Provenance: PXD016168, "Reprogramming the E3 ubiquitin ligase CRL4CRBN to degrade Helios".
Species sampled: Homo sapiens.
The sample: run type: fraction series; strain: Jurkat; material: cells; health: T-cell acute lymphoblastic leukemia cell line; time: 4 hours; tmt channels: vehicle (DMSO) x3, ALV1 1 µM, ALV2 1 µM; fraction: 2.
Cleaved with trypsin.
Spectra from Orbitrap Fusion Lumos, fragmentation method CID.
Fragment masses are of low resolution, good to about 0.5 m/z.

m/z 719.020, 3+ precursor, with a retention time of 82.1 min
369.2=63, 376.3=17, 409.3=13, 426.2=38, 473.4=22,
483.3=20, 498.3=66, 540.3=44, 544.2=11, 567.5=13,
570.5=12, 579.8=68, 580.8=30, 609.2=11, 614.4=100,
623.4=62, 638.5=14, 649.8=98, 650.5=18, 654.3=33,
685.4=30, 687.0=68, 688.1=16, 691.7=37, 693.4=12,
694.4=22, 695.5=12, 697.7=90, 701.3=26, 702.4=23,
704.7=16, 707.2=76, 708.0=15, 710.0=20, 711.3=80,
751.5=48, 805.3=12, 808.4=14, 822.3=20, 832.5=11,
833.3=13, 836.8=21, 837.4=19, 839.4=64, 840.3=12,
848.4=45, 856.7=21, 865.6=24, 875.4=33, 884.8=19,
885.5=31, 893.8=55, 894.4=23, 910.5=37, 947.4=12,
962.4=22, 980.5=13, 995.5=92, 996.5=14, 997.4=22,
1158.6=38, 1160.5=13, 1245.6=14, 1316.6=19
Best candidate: (+229.16)-LGGLDYM(+15.99)YSAQGNGGGPPR - firm, 99%
PTMs: a TMT 6/10/11-plex tag on the N-terminus and oxidation on M7
Backbone bonds with an ion: 13 of 18
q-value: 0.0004
Protein match: N-terminal kinase-like protein (SCYL1, Q96KG9)
Order not shown by the fragments: L1-L4, P17-R19
Identified fragments:
369.2=63 <y3>, 376.3=17 <none>, 409.3=13 <none>, 426.2=38 <y4>, 473.4=22 <none>,
483.3=20 <y5>, 498.3=66 <none>, 540.3=44 <y6>, 544.2=11 <none>, 567.5=13 <none>,
570.5=12 <b4>, 579.8=68 <none>, 580.8=30 <none>, 609.2=11 <none>, 614.4=100 <b9-H2O++>,
623.4=62 <b9++>, 638.5=14 <none>, 649.8=98 <b10-H2O++>, 650.5=18 <none>, 654.3=33 <y7>,
685.4=30 <b5>, 687.0=68 <none>, 688.1=16 <none>, 691.7=37 <none>, 693.4=12 <y8-H2O>,
694.4=22 <none>, 695.5=12 <none>, 697.7=90 <none>, 701.3=26 <none>, 702.4=23 <none>,
704.7=16 <none>, 707.2=76 <none>, 708.0=15 <none>, 710.0=20 <none>, 711.3=80 <y8>,
751.5=48 <b12++>, 805.3=12 <none>, 808.4=14 <b13++>, 822.3=20 <none>, 832.5=11 <none>,
833.3=13 <none>, 836.8=21 <b14++>, 837.4=19 <none>, 839.4=64 <y9>, 840.3=12 <y9 13C>,
848.4=45 <b6>, 856.7=21 <none>, 865.6=24 <b15++>, 875.4=33 <none>, 884.8=19 <none>,
885.5=31 <none>, 893.8=55 <b16++>, 894.4=23 <none>, 910.5=37 <y10>, 947.4=12 <none>,
962.4=22 <none>, 980.5=13 <y11-NH3>, 995.5=92 <b7>, 996.5=14 <b7 13C>, 997.4=22 <y11>,
1158.6=38 <b8>, 1160.5=13 <y12>, 1245.6=14 <b9>, 1316.6=19 <b10>